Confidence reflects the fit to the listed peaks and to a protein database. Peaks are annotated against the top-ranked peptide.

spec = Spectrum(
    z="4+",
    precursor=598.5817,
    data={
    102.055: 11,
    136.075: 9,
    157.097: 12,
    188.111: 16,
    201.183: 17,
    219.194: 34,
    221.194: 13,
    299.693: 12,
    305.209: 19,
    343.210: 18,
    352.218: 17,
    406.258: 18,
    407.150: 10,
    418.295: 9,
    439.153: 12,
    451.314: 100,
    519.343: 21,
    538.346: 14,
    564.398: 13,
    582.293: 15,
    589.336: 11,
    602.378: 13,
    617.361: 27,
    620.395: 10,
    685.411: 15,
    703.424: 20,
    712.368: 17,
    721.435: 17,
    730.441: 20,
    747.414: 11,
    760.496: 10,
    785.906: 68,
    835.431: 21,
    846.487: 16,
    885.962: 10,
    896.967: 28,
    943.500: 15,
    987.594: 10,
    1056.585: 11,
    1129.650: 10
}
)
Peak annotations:
102.055 → imm(E)
299.693 → y2^2
305.209 → cleaved tag
406.258 → b1
451.314 → y1
519.343 → b2
602.378 → b3-18
620.395 → b3
703.424 → b4-18
712.368 → y9^2
721.435 → b4
785.906 → y10^2
835.431 → y11^2
885.962 → y12^2
896.967 → b13^2
943.500 → y5
1056.585 → y6
Assignment: [+304.2054]-TLTTVFTEHLSEEFK[+304.2054] with an M+1 precursor
Estimated confidence: 90%
PTMs: an iTRAQ 8-plex tag on the N-terminus and an iTRAQ 8-plex tag on K15 | Calculated monoisotopic mass: 2389.2991 Da | Explained intensity: 55% | Cleavages seen: 10 of 14 | Precursor neutral mass: 2390.298 Da (M+1 peak) | Order not fixed by the main ion series: T7-H9, S11-E13

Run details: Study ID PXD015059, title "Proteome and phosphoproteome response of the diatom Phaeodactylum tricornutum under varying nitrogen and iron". Organism: Phaeodactylum tricornutum. Enzyme used for proteolysis: trypsin. The mass spectrometer used for acquisition was LTQ Orbitrap Velos.